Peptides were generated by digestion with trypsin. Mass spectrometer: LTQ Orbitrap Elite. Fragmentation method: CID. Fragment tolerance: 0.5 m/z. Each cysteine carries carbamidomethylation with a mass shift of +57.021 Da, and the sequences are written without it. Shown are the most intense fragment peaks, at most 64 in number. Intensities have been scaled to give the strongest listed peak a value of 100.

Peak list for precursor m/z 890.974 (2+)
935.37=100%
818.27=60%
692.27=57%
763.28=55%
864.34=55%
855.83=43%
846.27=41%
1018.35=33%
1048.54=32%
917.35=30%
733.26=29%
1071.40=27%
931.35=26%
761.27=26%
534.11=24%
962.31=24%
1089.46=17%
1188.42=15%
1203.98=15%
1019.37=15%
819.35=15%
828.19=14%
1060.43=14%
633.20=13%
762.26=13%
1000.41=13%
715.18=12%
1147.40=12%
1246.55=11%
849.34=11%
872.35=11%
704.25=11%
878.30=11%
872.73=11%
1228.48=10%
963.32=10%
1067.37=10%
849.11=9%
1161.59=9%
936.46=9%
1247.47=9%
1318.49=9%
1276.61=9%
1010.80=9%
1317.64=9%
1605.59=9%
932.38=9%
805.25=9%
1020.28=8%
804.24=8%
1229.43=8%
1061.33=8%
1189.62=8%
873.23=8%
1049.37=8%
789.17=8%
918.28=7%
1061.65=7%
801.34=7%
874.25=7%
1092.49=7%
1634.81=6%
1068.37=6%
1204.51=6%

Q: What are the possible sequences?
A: EFDLDLIATAPSVVYK
How sure: confident

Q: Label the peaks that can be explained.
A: 692.27 [y6]; 715.18 [b6-H2O]; 733.26 [b6]; 763.28 [y7]; 818.27 [a7]; 846.27 [b7]; 864.34 [y8]; 917.35 [b8]; 935.37 [y9]; 936.46 [y9+i]; 1000.41 [b9-H2O]; 1018.35 [b9]; 1019.37 [b9+i]; 1048.54 [y10]; 1049.37 [y10+i]; 1071.40 [b10-H2O]; 1089.46 [b10]; 1161.59 [y11]; 1276.61 [y12]

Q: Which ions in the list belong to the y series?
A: y6, y7, y8, y9, y10, y11 and y12.

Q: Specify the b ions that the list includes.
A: b6, b7, b8, b9 and b10.

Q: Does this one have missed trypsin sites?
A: There are none.